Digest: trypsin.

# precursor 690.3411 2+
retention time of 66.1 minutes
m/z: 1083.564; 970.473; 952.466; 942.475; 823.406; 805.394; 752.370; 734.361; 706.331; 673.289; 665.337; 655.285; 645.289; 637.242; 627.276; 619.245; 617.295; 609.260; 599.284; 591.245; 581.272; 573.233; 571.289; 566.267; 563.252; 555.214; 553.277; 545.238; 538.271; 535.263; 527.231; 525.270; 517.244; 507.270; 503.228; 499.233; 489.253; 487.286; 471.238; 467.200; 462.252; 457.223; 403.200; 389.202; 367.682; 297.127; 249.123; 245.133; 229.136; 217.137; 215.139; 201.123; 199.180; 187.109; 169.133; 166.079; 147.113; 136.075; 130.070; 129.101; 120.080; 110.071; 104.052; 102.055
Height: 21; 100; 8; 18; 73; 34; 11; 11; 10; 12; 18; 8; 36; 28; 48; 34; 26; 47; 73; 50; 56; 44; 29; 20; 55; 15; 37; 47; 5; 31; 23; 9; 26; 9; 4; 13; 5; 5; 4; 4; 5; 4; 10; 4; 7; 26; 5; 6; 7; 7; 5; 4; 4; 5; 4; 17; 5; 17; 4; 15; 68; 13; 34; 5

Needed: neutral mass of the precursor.
The calculation (m/z − 1.00728) × 2 returns 1378.668 Da.

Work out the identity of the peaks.
297.127: y2 +MF, 467.200: b6, 566.267: b7 +V, 665.337: b8 +V, 752.370: b9 +S, 823.406: b10 +A, 970.473: b11 +F, 1083.564: b12 +I, 734.361: b9-H2O, 367.682: b9-H2O^2, 805.394: b10-H2O, 403.200: b10-H2O^2, 952.466: b11-H2O, 538.271: a7, 942.475: a11, 104.052: imm(M), 110.071: imm(H), 120.080: imm(F)

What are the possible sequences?
- ASHGGGVVSAFIMF - 99%

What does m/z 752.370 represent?
m/z 752.370, ion b9, the first 9 residues (ASHGGGVVS), charge 1+.